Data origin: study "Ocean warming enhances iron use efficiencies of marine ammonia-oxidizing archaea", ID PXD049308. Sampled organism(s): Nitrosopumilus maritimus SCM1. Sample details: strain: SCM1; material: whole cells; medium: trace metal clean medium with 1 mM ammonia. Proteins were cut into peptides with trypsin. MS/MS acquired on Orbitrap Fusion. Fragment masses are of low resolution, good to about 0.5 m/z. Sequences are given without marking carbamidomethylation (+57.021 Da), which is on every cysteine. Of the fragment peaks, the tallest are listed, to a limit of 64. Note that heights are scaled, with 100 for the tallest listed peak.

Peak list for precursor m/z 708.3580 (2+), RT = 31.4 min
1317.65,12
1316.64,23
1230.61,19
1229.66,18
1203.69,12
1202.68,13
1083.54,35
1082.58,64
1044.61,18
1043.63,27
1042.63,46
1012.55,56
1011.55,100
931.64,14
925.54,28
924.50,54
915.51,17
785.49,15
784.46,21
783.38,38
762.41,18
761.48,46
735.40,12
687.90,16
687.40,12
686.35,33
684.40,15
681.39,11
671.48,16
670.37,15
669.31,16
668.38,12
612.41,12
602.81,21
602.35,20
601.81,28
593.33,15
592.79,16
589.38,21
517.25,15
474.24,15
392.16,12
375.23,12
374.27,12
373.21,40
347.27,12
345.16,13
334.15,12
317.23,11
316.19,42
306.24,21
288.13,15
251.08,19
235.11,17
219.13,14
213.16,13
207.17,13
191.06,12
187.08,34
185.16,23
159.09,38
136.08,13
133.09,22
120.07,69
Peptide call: VSFASYGDIESLK, 99%
Modifications: none
Molecular formula: C64H98N14O22
Bonds covered: 8 of 12
Protein: Putative [LysW]-aminoadipate semialdehyde/glutamate semialdehyde transaminase (lysJ, A9A1K8)
Location: 154-166
Residues the ladder does not order: G7-D8, I9-E10, S11-K13
Explained peaks:
imm F 120.07
imm Y 136.08
a2 159.09
b2 187.08
a3 306.24
b3-H2O 316.19
b3 334.15
y3 347.27
b5-H2O 474.24
y5 589.38
a7 684.40
y7 761.48
y7 M+1 762.41
y8 924.50
y8 M+1 925.54
y9 1011.55
y9 M+1 1012.55
y10 1082.58
y10 M+1 1083.54
y11 1229.66
y12 1316.64
y12 M+1 1317.65